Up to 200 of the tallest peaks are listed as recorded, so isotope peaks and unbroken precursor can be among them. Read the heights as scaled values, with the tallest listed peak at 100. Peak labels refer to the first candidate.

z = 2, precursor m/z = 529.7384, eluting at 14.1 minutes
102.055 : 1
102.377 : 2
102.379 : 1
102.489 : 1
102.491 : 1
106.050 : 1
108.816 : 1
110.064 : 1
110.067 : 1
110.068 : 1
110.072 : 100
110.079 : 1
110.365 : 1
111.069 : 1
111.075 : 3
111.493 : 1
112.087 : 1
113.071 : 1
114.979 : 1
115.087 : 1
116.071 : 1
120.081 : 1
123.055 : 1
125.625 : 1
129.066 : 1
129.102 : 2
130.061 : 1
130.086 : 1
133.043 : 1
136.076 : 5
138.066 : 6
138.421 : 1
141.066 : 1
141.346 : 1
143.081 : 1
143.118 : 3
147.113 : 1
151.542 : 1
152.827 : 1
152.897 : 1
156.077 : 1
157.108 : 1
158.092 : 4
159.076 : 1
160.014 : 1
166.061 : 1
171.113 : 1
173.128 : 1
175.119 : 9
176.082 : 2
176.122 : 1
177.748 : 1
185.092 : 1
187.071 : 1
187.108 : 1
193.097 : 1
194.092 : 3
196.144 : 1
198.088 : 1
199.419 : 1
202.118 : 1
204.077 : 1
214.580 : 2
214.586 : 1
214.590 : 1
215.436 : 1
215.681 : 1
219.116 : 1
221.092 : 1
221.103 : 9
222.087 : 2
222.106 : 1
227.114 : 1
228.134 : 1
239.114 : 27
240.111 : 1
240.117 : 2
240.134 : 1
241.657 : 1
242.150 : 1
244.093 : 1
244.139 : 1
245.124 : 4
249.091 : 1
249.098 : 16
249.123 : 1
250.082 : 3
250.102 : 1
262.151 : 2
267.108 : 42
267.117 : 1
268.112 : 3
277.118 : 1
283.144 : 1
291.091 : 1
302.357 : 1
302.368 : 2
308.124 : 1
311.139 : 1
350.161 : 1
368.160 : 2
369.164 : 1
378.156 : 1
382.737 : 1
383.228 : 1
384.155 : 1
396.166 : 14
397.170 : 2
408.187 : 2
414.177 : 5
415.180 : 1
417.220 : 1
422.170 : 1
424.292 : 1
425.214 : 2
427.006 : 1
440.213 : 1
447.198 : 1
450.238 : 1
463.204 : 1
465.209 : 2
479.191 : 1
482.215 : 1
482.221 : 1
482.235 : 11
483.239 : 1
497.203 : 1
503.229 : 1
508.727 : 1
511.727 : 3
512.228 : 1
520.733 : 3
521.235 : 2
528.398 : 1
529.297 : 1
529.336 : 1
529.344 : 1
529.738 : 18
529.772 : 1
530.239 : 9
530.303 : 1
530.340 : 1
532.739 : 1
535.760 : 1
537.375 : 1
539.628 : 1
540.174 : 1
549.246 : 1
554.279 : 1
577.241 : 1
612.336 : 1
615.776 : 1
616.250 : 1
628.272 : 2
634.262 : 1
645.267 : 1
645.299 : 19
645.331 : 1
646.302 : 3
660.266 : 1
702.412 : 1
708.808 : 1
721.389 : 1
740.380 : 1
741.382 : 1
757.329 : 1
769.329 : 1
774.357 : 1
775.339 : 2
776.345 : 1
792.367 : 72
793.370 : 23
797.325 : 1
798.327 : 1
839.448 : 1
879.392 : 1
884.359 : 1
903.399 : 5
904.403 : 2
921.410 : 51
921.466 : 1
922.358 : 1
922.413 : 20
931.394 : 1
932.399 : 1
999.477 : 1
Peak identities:
175.119: y1 +R
262.151: y2 +S
425.214: y3 +Y
482.235: y4 +G
645.299: y5 +Y
792.367: y6 +F
921.410: y7 +E
267.108: b2 +HE
414.177: b3 +F
577.241: b4 +Y
634.262: b5 +G
797.325: b6 +Y
884.359: b7 +S
157.108: y1-H2O
158.092: y1-NH3
244.139: y2-H2O
245.124: y2-NH3
408.187: y3-NH3
465.209: y4-NH3
628.272: y5-NH3
774.357: y6-H2O
775.339: y6-NH3
903.399: y7-H2O
249.098: b2-H2O
396.166: b3-H2O
616.250: b5-H2O
239.114: a2
549.246: a4
769.329: a6
520.733: prec-H2O²⁺
529.738: prec²⁺
193.097: internal YG-CO
221.092: internal YG
249.123: internal EF-CO
277.118: internal EF
283.144: internal FY-CO
308.124: internal GYS
311.139: internal FY
368.160: internal FYG
384.155: internal YGY
497.203: internal EFYG
102.055: imm(E)
110.072: imm(H)
112.087: imm(R-NH3)
120.081: imm(F)
136.076: imm(Y)
176.122: y1 iso1
240.117: a2 iso1
250.102: b2-H2O iso1
268.112: b2 iso1
369.164: internal FYG iso1
397.170: b3-H2O iso1
415.180: b3 iso1
483.239: y4 iso1
521.235: prec-H2O²⁺ iso1
530.239: prec²⁺ iso1
646.302: y5 iso1
776.345: y6-NH3 iso1
793.370: y6 iso1
798.327: b6 iso1
904.403: y7-H2O iso1
922.413: y7 iso1
Likeliest peptide: HEFYGYSR
Chance of being right: 0.99
Runners-up: n/a
Modifications: none
Matched intensity: 85%
Backbone bonds with an ion: 7 of 7
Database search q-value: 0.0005
Order not fixed by the main ion series: none

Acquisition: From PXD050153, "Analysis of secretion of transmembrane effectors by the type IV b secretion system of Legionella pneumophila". Derived from Legionella pneumophila. Protease for the digest: trypsin. Instrument: Q Exactive (fragmentation by HCD).